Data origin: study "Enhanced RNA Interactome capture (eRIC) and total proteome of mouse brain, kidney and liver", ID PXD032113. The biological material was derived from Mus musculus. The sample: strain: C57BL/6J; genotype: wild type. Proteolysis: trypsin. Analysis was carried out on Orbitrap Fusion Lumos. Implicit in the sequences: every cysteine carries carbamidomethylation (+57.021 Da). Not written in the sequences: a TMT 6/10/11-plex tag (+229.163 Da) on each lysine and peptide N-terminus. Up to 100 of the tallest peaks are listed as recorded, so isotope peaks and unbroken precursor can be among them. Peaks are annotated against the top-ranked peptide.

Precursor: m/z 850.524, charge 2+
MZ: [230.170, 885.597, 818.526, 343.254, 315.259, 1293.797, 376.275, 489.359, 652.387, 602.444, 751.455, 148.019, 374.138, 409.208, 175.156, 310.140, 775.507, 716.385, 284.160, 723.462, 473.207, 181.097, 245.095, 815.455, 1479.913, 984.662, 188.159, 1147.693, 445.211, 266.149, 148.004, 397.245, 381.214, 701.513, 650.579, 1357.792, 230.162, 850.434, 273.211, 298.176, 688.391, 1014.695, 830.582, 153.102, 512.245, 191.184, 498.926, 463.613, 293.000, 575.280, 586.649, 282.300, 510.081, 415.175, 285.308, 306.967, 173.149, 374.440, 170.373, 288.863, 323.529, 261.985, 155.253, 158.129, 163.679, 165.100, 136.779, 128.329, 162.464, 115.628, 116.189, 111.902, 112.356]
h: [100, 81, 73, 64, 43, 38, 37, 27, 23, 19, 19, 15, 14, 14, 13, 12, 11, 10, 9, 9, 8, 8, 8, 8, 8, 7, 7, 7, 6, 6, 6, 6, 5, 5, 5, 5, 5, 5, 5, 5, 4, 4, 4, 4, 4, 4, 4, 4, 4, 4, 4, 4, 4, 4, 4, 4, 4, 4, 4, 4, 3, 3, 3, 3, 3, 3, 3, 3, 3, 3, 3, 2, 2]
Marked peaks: 376.28 y1+ +K; 489.36 y2+ +L; 602.44 y3+ +I; 701.51 y4+ +V; 885.60 y6+ +PS; 984.66 y7+ +V; 1357.79 y10+ +PM(+15.99)E; 343.25 b1+ +L; 716.39 b4+ +PM(+15.99)E; 815.46 b5+ +V; 1293.80 y10-CH4SO+; 652.39 b4-CH4SO+; 751.46 b5-CH4SO+; 1147.69 b9-CH4SO+; 315.26 a1+; 688.39 a4+; 818.53 precursor-CH4SO++; 266.15 VPS-H2O internal; 284.16 VPS internal; 374.14 PM(+15.99)E internal; 397.25 PSVI internal; 473.21 PM(+15.99)EV internal; 230.17 whole tag
Likeliest peptide: LPM(+15.99)EVPSVILK
Confidence: 99%
Intensity explained: 70% | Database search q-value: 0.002 | Species: Mus musculus | Neutral mass: 1699.033 Da | Stretches of unproven order: P2-E4, P6-S7